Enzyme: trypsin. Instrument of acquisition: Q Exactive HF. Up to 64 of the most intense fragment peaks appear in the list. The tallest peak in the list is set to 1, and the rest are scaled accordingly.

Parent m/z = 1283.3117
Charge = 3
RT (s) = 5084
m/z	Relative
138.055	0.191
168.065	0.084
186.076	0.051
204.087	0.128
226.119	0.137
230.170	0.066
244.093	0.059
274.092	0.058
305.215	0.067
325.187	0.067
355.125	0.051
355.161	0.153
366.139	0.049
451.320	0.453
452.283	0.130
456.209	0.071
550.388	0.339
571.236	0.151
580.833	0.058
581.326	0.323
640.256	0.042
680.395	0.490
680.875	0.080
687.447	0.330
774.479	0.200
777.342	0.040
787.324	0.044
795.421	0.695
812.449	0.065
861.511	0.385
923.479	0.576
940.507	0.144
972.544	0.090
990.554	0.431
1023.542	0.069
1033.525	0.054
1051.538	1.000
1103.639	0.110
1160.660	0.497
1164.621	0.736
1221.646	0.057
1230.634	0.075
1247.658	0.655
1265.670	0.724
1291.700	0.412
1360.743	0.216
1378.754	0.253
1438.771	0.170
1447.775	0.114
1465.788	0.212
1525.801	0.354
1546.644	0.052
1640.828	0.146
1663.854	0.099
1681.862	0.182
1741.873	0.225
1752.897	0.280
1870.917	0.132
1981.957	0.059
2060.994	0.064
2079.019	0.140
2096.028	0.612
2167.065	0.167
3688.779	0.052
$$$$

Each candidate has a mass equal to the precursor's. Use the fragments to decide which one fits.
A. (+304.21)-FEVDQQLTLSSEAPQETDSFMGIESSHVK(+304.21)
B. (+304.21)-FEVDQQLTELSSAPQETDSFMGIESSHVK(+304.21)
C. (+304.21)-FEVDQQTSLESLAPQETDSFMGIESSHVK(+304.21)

A ((+304.21)-FEVDQQLTLSSEAPQETDSFMGIESSHVK(+304.21)). Matching b and y ions: 29 for A, 27 for B and 25 for C.

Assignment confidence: 0.99
Annotation: 226.119 -> internal PQ | 244.093 -> internal DQ | 305.215 -> tag ion | 355.161 -> internal PQE | 451.320 -> y1 | 452.283 -> b1 | 456.209 -> internal PQET | 550.388 -> y2 | 571.236 -> internal PQETD | 580.833 -> y8^2 | 581.326 -> b2 | 680.395 -> b3 | 687.447 -> y3 | 774.479 -> y4 | 795.421 -> b4 | 861.511 -> y5 | 923.479 -> b5 | 972.544 -> y6-H2O | 990.554 -> y6 | 1023.542 -> a6 | 1033.525 -> b6-H2O | 1051.538 -> b6 | 1103.639 -> y7 | 1160.660 -> y8 | 1164.621 -> b7 | 1247.658 -> b8-H2O | 1265.670 -> b8 | 1291.700 -> y9 | 1360.743 -> b9-H2O | 1378.754 -> b9 | 1438.771 -> y10 | 1447.775 -> b10-H2O | 1465.788 -> b10 | 1525.801 -> y11 | 1640.828 -> y12 | 1663.854 -> b12-H2O | 1681.862 -> b12 | 1741.873 -> y13 | 1752.897 -> b13 | 1870.917 -> y14 | 1981.957 -> y15-NH3 | 2079.019 -> y16-NH3 | 2096.028 -> y16 | 2167.065 -> y17